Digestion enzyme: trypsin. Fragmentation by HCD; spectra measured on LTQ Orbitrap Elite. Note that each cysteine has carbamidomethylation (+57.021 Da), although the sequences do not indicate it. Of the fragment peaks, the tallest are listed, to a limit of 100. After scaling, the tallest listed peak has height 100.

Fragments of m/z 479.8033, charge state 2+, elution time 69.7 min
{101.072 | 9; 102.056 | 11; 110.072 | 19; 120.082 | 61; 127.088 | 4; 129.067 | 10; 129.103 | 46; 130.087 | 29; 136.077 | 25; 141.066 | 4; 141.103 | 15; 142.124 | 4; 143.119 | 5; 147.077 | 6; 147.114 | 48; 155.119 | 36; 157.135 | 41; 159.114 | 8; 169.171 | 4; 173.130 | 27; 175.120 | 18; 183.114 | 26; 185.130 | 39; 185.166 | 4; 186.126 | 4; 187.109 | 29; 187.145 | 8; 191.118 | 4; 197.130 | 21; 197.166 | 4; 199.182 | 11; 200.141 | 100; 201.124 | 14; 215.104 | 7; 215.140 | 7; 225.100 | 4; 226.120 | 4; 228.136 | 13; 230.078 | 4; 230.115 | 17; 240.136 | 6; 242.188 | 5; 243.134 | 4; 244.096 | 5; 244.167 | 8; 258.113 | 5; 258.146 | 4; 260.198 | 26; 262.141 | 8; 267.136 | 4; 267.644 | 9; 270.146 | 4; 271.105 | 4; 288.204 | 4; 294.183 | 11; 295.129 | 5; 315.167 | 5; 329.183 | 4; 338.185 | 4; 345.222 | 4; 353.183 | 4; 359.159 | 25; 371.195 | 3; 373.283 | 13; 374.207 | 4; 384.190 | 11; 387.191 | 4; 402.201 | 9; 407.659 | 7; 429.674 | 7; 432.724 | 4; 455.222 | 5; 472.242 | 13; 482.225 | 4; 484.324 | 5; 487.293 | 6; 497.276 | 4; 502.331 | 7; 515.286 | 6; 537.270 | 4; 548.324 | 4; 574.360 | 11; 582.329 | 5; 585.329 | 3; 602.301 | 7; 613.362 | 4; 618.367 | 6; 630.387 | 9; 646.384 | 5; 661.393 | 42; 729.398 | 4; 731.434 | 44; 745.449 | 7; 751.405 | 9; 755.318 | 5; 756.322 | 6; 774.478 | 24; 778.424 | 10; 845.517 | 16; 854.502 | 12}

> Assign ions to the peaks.
y1 +K (147.114) | y2 +I (260.198) | y3 +L (373.283) | y6 +GGS (574.360) | y7 +S (661.393) | y8 +I (774.478) | y9 +A (845.517) | b2 +IA (185.130) | y1-18 (129.103) | y1-17 (130.087) | y2-18 (242.188) | a2 (157.135) | int(ISG-18) (240.136) | int(ISG) (258.146) | int(ISGG) (315.167)

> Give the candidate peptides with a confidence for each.
IAISGGSLIK, near certain
Looks chimeric with: NITQELLK [z=2] - b2 (228.136) | b3 (329.183) | y4 (502.331) | y5 (630.387) | y6 (731.434)